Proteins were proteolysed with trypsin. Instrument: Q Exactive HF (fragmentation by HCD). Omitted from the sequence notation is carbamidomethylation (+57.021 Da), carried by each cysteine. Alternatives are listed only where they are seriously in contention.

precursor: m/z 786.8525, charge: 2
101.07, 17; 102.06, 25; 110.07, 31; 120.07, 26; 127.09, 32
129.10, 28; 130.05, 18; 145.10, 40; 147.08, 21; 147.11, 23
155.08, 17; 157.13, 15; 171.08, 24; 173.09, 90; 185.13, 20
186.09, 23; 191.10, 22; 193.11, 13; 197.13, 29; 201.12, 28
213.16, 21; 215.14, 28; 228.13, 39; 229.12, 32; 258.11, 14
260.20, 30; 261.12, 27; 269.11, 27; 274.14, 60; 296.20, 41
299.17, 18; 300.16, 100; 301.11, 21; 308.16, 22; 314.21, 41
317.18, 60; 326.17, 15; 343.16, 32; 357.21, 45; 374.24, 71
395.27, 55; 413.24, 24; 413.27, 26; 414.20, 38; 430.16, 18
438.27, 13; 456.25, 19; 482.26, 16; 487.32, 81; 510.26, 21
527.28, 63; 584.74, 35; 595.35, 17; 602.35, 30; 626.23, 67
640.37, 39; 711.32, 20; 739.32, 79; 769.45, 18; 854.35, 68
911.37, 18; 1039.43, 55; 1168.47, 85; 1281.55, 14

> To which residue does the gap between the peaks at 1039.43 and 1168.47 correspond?
Difference 129.04, in line with glutamate (E) (residue mass 129.04).

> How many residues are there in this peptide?
A total of 15 residues.

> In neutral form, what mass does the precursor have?
1571.690 Da, i.e. (m/z − 1.00728) × 2.

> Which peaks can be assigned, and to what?
101.07 = Q immonium, 102.06 = y1-18, 110.07 = H immonium, 120.07 = y1, 173.09 = y2-18, 191.10 = y2, 269.11 = b2, 274.14 = y3-18, 299.17 = int. GQI, 301.11 = int. DGQ, 414.20 = int. GQID, 430.16 = int. DGQE, 584.74 = b11^2, 626.23 = b6, 711.32 = a7, 739.32 = b7, 854.35 = b8, 911.37 = b9, 1039.43 = b10, 1168.47 = b11, 1281.55 = b12

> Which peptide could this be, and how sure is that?
HMDGGQIDGQEITAT
Estimated probability: 99%

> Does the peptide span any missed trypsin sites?
No missed sites.

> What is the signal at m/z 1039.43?
m/z 1039.43 is assigned as b10, that is, the first 10 residues (HMDGGQIDGQ), charge 1+.

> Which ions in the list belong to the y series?
y1 and y2.